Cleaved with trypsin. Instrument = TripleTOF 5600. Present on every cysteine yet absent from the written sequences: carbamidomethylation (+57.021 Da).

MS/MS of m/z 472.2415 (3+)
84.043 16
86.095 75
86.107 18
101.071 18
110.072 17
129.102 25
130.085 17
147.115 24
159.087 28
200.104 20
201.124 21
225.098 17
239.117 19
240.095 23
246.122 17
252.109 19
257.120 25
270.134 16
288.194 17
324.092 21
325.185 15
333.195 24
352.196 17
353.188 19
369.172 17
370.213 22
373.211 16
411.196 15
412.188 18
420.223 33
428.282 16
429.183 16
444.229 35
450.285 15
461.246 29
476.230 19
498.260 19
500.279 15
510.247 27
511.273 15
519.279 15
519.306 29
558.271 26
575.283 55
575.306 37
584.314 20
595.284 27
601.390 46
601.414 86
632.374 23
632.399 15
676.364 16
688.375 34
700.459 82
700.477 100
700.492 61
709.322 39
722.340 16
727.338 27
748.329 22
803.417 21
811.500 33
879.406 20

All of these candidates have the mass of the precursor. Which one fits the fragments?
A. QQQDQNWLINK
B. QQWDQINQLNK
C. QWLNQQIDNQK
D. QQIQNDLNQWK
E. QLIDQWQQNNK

Result: D, QQIQNDLNQWK.

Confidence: 99%
Explained peaks:
147.115  y(1)
333.195  y(2)
461.246  y(3)
575.283  y(4)
688.375  y(5)
803.417  y(6)
257.120  b(2)
370.213  b(3)
498.260  b(4)
727.338  b(6)
129.102  y(1)-H2O
130.085  y(1)-NH3
444.229  y(3)-NH3
558.271  y(4)-NH3
239.117  b(2)-H2O
240.095  b(2)-NH3
352.196  b(3)-H2O
353.188  b(3)-NH3
595.284  b(5)-NH3
709.322  b(6)-H2O
101.071  a(1)
84.043  imm(Q-NH3)
86.095  imm(L/I)